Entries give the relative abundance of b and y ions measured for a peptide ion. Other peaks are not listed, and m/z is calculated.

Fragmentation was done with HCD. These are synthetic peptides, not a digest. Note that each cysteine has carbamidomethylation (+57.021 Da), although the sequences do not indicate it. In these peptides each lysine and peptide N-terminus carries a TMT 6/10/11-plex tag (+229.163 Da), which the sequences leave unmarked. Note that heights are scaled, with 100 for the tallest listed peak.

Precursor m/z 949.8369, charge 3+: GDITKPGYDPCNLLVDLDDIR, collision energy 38
175.119	17	y1
287.192	2	b1
288.203	75	y2
402.219	20	b2
403.230	14	y3
487.308	23	b5²⁺
515.303	4	b3
518.257	1	y4
564.345	5	b7²⁺
616.350	5	b4
631.341	21	y5
645.877	7	b8²⁺
703.390	100	b9²⁺
746.368	5	y6
751.916	1	b10²⁺
831.932	3	b11²⁺
845.436	4	y7
888.953	13	b12²⁺
945.495	7	b13²⁺
958.520	6	y8
973.608	5	b5
1002.037	4	b14²⁺
1051.571	1	b15²⁺
1071.604	2	y9
1109.085	3	b16²⁺
1185.647	2	y10
1223.646	2	y19²⁺
1280.654	2	b19²⁺
1281.160	2	y20²⁺
1345.678	4	y11
1405.773	3	b9
1442.731	17	y12

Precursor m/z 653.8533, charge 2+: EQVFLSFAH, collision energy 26
156.077	78	y1
227.114	22	y2
359.213	3	b1
374.182	6	y3
461.214	8	y4
487.271	3	b2
574.298	2	y5
586.340	10	b3
721.367	2	y6
733.408	18	b4
846.492	23	b5
933.524	31	b6
1080.593	26	b7
1151.630	100	b8

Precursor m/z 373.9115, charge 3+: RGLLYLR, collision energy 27
175.119	58	y1
193.639	16	b1²⁺
222.150	12	b2²⁺
226.137	6	y3²⁺
278.692	6	b3²⁺
282.679	9	y4²⁺
288.203	28	y2
335.234	28	b4²⁺
416.766	100	b5²⁺
451.266	94	y3
473.308	45	b6²⁺
564.350	31	y4
669.461	5	b4
677.434	7	y5
734.456	8	y6
832.524	9	b5

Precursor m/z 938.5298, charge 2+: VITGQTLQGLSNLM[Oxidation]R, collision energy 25
175.119	20	y1
329.239	100	b1
442.323	80	b2
543.370	40	b3
728.450	20	b5
806.419	20	y7
1070.641	20	b8
1434.737	20	y13
1547.821	20	y14

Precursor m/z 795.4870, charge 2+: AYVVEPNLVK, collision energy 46
301.207	86	b1
376.276	38	y1
464.271	100	b2
475.344	15	y2
563.339	63	b3
588.428	6	y3
662.407	23	b4
702.471	3	y4
791.450	15	b5
799.524	11	y5
1002.546	2	b7

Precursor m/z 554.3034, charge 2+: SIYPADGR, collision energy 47
175.119	14	y1
232.140	100	y2
317.202	35	b1
347.167	2	y3
418.204	1	y4
430.286	25	b2
515.257	6	y5
593.350	14	b3
678.321	2	y6
876.466	1	b6

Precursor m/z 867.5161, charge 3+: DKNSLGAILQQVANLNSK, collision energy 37
345.197	42	b1
376.276	60	y1
452.269	6	b4²⁺
463.308	23	y2
508.811	8	b5²⁺
537.321	17	b6²⁺
572.840	89	b7²⁺
577.351	41	y3
629.382	100	b8²⁺
685.924	58	b9²⁺
690.435	23	y4
749.953	70	b10²⁺
804.478	36	y5
813.983	69	b11²⁺
849.509	8	y14²⁺
863.517	17	b12²⁺
875.515	64	y6
899.035	12	b13²⁺
903.530	8	b4
956.057	7	b14²⁺
974.583	26	y7
1016.614	7	b5
1102.642	12	y8
1144.673	16	b7
1230.700	13	y9
1257.757	15	b8
1343.784	7	y10
1370.841	11	b9
1498.899	6	b10